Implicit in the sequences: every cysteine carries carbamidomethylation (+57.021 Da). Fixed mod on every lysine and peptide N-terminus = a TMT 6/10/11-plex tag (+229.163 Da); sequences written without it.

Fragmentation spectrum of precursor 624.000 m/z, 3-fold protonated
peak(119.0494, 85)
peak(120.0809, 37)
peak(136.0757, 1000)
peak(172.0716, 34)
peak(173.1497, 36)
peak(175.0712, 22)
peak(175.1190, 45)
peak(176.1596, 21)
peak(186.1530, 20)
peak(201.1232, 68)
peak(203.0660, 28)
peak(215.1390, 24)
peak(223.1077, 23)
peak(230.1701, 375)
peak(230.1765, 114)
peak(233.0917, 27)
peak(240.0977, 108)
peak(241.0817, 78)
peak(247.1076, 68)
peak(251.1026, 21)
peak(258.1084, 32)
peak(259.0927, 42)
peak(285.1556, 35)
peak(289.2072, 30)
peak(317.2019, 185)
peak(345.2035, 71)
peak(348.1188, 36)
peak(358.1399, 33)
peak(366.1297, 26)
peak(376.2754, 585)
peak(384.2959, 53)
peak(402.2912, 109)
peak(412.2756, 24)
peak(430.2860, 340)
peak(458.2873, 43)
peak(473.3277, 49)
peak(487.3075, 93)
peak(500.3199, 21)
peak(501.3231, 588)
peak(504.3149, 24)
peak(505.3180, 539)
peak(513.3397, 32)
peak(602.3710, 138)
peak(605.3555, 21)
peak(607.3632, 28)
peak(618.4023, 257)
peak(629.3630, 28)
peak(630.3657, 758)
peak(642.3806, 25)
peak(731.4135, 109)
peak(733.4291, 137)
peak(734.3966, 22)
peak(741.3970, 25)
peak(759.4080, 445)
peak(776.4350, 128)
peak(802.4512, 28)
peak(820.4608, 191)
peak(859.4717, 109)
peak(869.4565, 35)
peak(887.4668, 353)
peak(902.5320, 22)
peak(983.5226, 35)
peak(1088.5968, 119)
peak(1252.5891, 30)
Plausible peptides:
1) SIAEEQYSDLEK (secure, 99%)
Calculated monoisotopic mass: 1868.9773 Da
Explained intensity: 85%
Observed mass: 1868.978 Da
Order taken from the database: none
Peak assignments: immonium Y at 136.0757, int SD-28 at 175.0712, int SD at 203.0660, int YS-28 at 223.1077, tag ion at 230.1701, int YS-18 at 233.0917, int EQ-18 at 240.0977, int EE-18 at 241.0817, int YS at 251.1026, int EQ at 258.1084, int EE at 259.0927, a1 at 289.2072, b1 at 317.2019, int YSD-18 at 348.1188, int YSD at 366.1297, y1 at 376.2754, a2 at 402.2912, b2-18 at 412.2756, b2 at 430.2860, a3 at 473.3277, y2-18 at 487.3075, b3 at 501.3231, y2 at 505.3180, a4 at 602.3710, y3 at 618.4023, b4 at 630.3657, a5 at 731.4135, y4 at 733.4291, b5-18 at 741.3970, b5 at 759.4080, y5-18 at 802.4512, y5 at 820.4608, a6 at 859.4717, b6-18 at 869.4565, b6 at 887.4668, y6 at 983.5226, b9 at 1252.5891

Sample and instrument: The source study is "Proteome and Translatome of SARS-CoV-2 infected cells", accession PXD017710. The sample was taken from Homo sapiens. Experimental condition: run type: fraction series; material: cells; fraction: 2. Digestion enzyme: trypsin. Spectra were recorded on Q Exactive HF using HCD fragmentation.